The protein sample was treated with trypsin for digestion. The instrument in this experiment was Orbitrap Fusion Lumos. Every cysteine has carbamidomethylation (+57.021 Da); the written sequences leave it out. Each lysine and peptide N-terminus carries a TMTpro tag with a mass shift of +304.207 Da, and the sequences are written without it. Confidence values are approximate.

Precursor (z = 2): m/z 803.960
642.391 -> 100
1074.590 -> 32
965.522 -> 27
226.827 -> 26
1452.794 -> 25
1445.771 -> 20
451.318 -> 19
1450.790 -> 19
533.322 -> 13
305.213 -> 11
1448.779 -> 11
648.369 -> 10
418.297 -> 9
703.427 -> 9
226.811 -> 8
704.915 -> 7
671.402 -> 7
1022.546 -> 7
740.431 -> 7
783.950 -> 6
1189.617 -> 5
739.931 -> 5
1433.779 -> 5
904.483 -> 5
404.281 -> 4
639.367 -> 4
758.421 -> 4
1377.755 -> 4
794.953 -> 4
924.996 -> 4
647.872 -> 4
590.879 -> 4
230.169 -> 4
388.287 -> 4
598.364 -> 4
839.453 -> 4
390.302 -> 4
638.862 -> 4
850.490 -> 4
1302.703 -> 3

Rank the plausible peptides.
#1 LDGLFDGPTVIR 99%

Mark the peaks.
305.213 tag ion; 390.302 a_1; 418.297 b_1; 533.322 b_2; 642.391 y_6; 703.427 b_4; 794.953 prec-H2O^2+; 850.490 b_5; 904.483 y_8; 965.522 b_6; 1022.546 b_7; 1074.590 y_10; 1189.617 y_11

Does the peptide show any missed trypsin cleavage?
It has none.

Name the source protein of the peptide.
Uncharacterized protein (Bd1937, Q6MLR9), residues 260 to 271.